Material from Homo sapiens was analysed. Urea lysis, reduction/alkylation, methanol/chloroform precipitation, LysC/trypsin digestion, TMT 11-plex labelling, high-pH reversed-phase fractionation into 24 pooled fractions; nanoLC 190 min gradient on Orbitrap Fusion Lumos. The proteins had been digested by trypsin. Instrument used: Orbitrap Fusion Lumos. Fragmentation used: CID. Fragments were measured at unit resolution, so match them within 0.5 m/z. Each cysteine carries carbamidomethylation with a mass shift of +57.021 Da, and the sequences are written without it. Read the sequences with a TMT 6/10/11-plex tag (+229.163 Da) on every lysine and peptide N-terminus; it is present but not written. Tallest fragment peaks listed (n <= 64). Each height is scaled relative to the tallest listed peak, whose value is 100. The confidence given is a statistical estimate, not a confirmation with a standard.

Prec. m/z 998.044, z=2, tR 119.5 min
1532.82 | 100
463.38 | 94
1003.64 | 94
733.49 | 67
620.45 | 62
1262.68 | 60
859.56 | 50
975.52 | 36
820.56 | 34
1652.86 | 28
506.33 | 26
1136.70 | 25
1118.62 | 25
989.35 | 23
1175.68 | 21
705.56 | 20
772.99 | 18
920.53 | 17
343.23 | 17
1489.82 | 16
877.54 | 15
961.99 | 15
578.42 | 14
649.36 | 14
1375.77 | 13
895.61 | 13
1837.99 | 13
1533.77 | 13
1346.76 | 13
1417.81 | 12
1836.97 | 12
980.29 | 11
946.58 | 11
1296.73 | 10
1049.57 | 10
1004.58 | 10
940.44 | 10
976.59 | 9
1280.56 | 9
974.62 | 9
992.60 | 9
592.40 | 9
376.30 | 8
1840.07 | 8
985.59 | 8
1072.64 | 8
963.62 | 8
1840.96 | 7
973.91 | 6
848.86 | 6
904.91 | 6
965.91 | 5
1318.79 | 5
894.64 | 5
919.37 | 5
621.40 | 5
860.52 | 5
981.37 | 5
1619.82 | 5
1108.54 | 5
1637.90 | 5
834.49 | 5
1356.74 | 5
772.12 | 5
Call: IYNISGN(+0.98)GSPLADSK
ID confidence: firm, 99%
Close rivals: nothing close
Elemental formula: C82[13C]8H145N19[15N]2O29
Matched intensity: 82%
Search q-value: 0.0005
Source protein: Borealin (CDCA8, Q53HL2)
Residues: 211-225
Organism: Homo sapiens
Order taken from the database: P10-L11
Peak labels:
1532.82 → b_13
463.38 → y_2
1003.64 → y_8
733.49 → b_4
620.45 → b_3
1262.68 → y_11
859.56 → y_6
975.52 → b_7-NH3
820.56 → b_5
1652.86 → y_14
506.33 → b_2
1136.70 → b_9
1118.62 → y_9
989.35 → parent-H2O 2+
1175.68 → y_10
705.56 → a_4
343.23 → b_1
1489.82 → y_13
877.54 → b_6
578.42 → y_3
649.36 → y_4
1375.77 → y_12
1533.77 → b_13 isotope
1346.76 → b_11
1417.81 → b_12
946.58 → y_7
1049.57 → b_8
1004.58 → y_8 isotope
976.59 → b_7-NH3 isotope
974.62 → b_7-H2O
992.60 → b_7
592.40 → a_3
376.30 → y_1
985.59 → y_8-H2O
1318.79 → a_11
621.40 → b_3 isotope
1619.82 → b_14
1108.54 → a_9